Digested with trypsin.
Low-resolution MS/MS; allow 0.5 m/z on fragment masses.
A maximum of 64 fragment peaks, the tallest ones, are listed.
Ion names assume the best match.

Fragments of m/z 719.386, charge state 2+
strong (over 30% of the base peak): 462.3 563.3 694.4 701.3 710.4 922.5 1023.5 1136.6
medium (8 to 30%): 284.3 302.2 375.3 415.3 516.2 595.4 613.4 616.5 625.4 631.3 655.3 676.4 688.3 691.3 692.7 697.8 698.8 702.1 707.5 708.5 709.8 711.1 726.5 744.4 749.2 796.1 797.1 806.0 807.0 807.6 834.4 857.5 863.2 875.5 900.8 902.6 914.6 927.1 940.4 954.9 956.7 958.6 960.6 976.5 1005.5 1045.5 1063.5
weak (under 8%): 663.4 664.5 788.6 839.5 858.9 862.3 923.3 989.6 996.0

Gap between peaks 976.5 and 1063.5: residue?
The gap equals 87.0 and corresponds to serine (S), which has a residue mass of 87.0.

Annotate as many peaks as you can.
m/z 375.3: y3 +SLR
m/z 462.3: y4 +S
m/z 563.3: y5 +T
m/z 694.4: y6 +M
m/z 922.5: y8 +DI
m/z 1023.5: y9 +T
m/z 1136.6: y10 +I
m/z 625.4: y11++ +I
m/z 302.2: b3 +STI
m/z 415.3: b4 +I
m/z 516.2: b5 +T
m/z 631.3: b6 +D
m/z 744.4: b7 +I
m/z 875.5: b8 +M
m/z 976.5: b9 +T
m/z 1063.5: b10 +S
m/z 1005.5: y9-H2O
m/z 284.3: b3-H2O
m/z 613.4: b6-H2O
m/z 726.5: b7-H2O
m/z 857.5: b8-H2O
m/z 958.6: b9-H2O
m/z 1045.5: b10-H2O
m/z 710.4: parent-H2O++

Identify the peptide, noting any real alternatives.
  STIITDIMTSSLR (0.99)

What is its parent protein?
VWFA domain-containing protein (A0A8W8MZW5), residues 397 to 409 (not unique: other genes encoding it, 1).

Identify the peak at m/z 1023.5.
For m/z 1023.5, the assignment is y9: the last 9 residues (TDIMTSSLR), charge 1+.